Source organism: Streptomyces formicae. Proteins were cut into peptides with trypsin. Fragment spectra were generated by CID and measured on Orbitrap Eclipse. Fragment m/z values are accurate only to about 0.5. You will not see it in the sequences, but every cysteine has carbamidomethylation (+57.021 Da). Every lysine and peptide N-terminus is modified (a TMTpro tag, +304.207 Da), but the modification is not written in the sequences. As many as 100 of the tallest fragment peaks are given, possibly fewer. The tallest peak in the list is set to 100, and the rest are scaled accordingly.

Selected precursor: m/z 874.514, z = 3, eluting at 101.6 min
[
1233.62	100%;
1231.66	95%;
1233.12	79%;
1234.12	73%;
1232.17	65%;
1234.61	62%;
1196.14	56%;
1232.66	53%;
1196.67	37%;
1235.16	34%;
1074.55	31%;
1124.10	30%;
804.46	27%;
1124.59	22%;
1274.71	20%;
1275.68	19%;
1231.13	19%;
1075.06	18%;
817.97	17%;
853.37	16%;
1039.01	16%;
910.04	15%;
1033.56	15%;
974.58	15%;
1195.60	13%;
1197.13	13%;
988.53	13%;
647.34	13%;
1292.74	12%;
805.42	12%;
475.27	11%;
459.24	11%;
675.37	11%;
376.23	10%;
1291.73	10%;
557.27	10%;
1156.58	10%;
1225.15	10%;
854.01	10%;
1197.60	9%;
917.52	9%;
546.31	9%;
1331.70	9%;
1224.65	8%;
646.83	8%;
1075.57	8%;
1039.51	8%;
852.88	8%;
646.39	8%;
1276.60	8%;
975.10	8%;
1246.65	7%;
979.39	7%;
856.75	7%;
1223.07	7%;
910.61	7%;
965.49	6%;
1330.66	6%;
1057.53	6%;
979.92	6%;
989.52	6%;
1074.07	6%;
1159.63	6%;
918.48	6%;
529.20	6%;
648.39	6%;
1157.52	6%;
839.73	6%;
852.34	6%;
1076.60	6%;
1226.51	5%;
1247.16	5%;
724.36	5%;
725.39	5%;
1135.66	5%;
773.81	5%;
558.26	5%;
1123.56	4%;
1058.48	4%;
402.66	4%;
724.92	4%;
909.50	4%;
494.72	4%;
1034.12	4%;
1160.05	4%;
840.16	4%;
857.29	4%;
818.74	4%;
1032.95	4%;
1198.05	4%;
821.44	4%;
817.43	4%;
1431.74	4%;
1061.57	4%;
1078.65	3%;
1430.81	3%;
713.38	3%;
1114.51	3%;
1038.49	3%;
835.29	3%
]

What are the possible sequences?
AVAEELASVGVPVLLGVRPVEGR
Reliability: secure, 99%

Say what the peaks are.
557.27 [y5], 713.38 [y6], 1291.73 [y12], 646.83 [y12++], 817.97 [y16++], 853.37 [y17++], 910.04 [y18++], 1039.01 [y20++], 1074.55 [y21++], 1124.10 [y22++], 376.23 [b1], 475.27 [b2], 546.31 [b3], 675.37 [b4], 804.46 [b5], 917.52 [b6], 988.53 [b7], 1231.66 [b10], 1330.66 [b11], 1033.56 [b18++], 1196.14 [b21++], 1224.65 [b22++], 1078.65 [y10-NH3], 1156.58 [b9-H2O], 647.34 [a4], 558.26 [y5 iso1], 805.42 [b5 iso1], 918.48 [b6 iso1], 989.52 [b7 iso1], 1157.52 [b9-H2O iso1]

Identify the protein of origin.
Cys-tRNA(Pro) deacylase YbaK (KY5_1678, A0A291Q5B6), residues 336 to 358.

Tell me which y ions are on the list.
y5, y6, y12, y16, y17, y18, y20, y21 and y22.

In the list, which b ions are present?
b1, b2, b3, b4, b5, b6, b7, b10, b11, b18, b21 and b22.